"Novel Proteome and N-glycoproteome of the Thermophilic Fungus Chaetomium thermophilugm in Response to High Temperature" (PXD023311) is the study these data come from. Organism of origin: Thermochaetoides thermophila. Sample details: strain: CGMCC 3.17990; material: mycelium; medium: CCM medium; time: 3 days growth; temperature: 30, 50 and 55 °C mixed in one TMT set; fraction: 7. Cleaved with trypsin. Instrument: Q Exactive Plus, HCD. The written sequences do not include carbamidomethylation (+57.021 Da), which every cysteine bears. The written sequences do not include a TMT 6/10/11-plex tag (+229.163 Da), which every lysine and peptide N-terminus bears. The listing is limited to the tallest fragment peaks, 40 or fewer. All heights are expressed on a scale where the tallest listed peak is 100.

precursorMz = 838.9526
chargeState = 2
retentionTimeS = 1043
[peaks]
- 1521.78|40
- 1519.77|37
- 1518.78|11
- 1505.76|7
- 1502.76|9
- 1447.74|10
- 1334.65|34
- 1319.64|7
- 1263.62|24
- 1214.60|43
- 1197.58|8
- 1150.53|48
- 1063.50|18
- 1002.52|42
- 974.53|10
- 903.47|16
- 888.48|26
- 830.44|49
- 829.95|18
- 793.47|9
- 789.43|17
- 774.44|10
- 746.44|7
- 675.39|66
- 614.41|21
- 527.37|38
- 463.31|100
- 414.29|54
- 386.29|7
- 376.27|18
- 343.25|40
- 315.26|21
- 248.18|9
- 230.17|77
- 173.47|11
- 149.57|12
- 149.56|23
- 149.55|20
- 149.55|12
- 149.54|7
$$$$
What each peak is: y1+ +K = 376.27; y2+ +S = 463.31; y4+ +PD = 675.39; y5+ +N = 789.43; y6+ +N = 903.47; y7+ +C = 1063.50; y8+ +S = 1150.53; y9+ +L = 1263.62; y10+ +A = 1334.65; b1+ +L = 343.25; b2+ +A = 414.29; b3+ +L = 527.37; b4+ +S = 614.41; b5+ +C = 774.44; b6+ +N = 888.48; b7+ +N = 1002.52; b9+ +PD = 1214.60; b9-NH3+ = 1197.58; a1+ = 315.26; a2+ = 386.29; a5+ = 746.44; a7+ = 974.53; prec-H2O++ = 829.95; prec-NH3++ = 830.44; tag ion = 230.17
Putative peptide: LALSCNNPDSK
ID confidence: high
Modified residues: only the fixed ones | Chemical formula: C65[13C]8H123N17[15N]2O23S | Matched intensity: 78% | Bond coverage: 9 of 10 | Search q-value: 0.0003 | Protein match: Putative paired amphipathic helix protein (CTHT_0054930, G0SBV5) | Residues: 1479-1489 | Neutral mass: 1675.891 Da